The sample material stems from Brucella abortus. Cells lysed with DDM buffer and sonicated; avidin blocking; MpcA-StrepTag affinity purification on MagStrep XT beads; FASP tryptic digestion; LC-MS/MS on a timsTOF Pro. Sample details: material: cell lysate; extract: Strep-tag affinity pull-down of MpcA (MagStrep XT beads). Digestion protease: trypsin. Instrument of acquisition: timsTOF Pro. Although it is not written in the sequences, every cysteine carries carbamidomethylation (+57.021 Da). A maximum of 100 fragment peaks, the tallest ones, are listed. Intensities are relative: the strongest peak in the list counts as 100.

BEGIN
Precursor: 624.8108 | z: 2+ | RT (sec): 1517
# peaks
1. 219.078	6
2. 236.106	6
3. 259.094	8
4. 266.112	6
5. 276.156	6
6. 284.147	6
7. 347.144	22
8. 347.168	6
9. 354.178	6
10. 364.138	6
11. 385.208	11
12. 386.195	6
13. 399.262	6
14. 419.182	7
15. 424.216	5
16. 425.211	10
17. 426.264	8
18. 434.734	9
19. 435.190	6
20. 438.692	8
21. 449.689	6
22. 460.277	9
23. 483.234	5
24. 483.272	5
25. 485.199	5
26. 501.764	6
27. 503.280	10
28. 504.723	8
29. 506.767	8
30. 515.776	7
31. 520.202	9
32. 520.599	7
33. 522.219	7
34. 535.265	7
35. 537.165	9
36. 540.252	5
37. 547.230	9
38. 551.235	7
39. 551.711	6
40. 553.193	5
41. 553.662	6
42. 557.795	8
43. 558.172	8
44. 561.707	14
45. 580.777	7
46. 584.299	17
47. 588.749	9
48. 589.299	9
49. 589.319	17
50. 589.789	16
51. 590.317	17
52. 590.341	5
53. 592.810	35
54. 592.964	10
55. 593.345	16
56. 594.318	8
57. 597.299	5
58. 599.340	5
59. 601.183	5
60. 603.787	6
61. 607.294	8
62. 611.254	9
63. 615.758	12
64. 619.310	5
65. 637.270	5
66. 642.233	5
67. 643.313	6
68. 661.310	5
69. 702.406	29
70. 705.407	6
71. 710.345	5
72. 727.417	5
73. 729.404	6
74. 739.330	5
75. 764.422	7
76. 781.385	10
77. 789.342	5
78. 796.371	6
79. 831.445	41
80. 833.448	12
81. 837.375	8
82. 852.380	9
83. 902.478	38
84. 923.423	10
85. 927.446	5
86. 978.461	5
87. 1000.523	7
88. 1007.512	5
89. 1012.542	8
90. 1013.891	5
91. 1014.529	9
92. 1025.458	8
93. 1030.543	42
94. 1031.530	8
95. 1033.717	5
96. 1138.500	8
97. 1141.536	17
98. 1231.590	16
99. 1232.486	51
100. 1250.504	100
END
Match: AM[Oxidation]QAELEALEK
Assignment confidence: 99%
PTMs: oxidation on M2
Formula: C52H89N13O20S
Calculated monoisotopic mass: 1247.6068 Da
Mass error: +0.2 ppm
Intensity explained: 27%
Protein: Phosphoglycerate kinase (pgk, Q9L560)
Protein's organism: Brucella abortus
Measured neutral mass: 1247.607 Da
Fragment ions:
- 276.16: y2
- 460.28: y4
- 589.32: y5
- 702.41: y6
- 831.45: y7
- 902.48: y8
- 1030.54: y9
- 515.78: y9++
- 589.30: y10++
- 219.08: b2
- 347.14: b3
- 789.34: b7
- 1012.54: y9-H2O
- 506.77: y9-H2O++
- 580.78: y10-NH3++
- 354.18: b4-CH4SO
- 592.81: precursor-CH4SO++